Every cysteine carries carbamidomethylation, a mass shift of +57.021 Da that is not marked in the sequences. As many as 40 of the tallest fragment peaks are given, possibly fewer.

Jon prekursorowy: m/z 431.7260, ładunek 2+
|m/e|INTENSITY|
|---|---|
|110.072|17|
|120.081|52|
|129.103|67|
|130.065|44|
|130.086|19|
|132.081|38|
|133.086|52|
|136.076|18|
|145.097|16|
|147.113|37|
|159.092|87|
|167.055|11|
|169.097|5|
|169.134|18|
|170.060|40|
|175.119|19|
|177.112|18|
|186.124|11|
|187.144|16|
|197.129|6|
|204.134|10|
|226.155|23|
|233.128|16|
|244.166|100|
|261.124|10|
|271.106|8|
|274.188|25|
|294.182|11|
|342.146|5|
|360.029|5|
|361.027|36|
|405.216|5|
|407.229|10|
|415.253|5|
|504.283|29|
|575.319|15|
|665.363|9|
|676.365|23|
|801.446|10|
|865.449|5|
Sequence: WTAPYPK
Confidence: 0.99
Calculated mass: 861.4385 Da
Mass error: -1.2 ppm
Backbone bonds with an ion: 6 of 6
Source protein: Uncharacterized protein (A0A3Q7GR11)
Location: 260-266
Protein's organism: Solanum lycopersicum
Measured neutral mass: 861.437 Da
Order taken from the database: none
What each peak is: 147.11 is y1; 244.17 is y2; 407.23 is y3; 504.28 is y4; 575.32 is y5; 676.37 is y6; 129.10 is y1-H2O; 130.09 is y1-NH3; 226.16 is y2-H2O; 136.08 is imm. Y; 159.09 is imm. W

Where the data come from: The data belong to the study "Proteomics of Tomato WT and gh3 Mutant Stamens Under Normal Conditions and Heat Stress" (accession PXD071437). Material from Solanum lycopersicum was analysed. Recorded for this sample: strain: Micro-Tom; material: stamens from 10 mm floral buds. Proteins were digested with trypsin. Instrument for these spectra: Q Exactive.